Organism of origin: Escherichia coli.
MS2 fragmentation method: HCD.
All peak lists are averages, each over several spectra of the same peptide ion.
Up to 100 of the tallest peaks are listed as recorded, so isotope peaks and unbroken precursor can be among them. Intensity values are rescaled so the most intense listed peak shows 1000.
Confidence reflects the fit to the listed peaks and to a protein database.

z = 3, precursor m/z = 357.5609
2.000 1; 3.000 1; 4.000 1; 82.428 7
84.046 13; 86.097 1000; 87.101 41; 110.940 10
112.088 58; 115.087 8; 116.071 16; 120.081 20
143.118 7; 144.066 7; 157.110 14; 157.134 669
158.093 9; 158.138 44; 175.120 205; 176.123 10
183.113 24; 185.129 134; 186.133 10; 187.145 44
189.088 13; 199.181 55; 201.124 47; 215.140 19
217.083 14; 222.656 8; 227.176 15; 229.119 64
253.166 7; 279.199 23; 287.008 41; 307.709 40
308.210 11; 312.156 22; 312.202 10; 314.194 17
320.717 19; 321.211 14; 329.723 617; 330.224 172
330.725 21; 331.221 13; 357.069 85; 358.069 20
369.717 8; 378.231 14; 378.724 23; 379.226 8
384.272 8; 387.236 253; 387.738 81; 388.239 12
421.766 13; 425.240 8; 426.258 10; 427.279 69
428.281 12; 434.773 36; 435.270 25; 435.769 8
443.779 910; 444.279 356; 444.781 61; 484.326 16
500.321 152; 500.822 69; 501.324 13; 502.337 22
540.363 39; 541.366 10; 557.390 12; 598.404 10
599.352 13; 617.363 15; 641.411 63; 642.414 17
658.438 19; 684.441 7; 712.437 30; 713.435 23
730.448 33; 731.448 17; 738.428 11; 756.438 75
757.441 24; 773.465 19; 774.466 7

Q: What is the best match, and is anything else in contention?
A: ALLDTLLRR
Match probability: 99%
Next best: none in contention

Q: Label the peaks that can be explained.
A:
ion	m/z
immonium L/I	86.10
immonium L/I M+1	87.10
immonium R-NH3	112.09
y1-H2O	157.11
a2	157.13
y1-NH3	158.09
a2 M+1	158.14
y1	175.12
y1 M+1	176.12
b2	185.13
b2 M+1	186.13
internal-TL-CO	187.15
internal-DT-CO	189.09
internal-LL-CO	199.18
internal-LD-CO	201.12
internal-TL	215.14
internal-DT	217.08
y3(2+)	222.66
internal-LL	227.18
internal-LD	229.12
y4(2+)	279.20
y2-NH3	314.19
y5-H2O(2+)	320.72
y5-NH3(2+)	321.21
y5(2+)	329.72
y5(2+) M+1	330.22
y5(2+) M+2	330.73
y2	331.22
y6-H2O(2+)	378.23
y6-NH3(2+)	378.72
y6-NH3(2+) M+1	379.23
y6(2+)	387.24
y6(2+) M+1	387.74
y6(2+) M+2	388.24
y3-NH3	427.28
y3-NH3 M+1	428.28
y7-H2O(2+)	434.77
y7-H2O(2+) M+1	435.27
y7-H2O(2+) M+2	435.77
y7(2+)	443.78
y7(2+) M+1	444.28
y7(2+) M+2	444.78
internal-TLLR	484.33
y8(2+)	500.32
y8(2+) M+1	500.82
y8(2+) M+2	501.32
y4-NH3	540.36
y4-NH3 M+1	541.37
y4	557.39
y5-NH3	641.41
y5-NH3 M+1	642.41
y5	658.44
y6-NH3	756.44
y6-NH3 M+1	757.44
y6	773.47
y6 M+1	774.47

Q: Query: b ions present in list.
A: b2.

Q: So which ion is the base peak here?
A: The annotation at m/z 86.097 is immonium L/I, which stands for the immonium ion of leucine or isoleucine.

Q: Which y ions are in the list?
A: y1, y2, y3, y4, y5, y6, y7 and y8.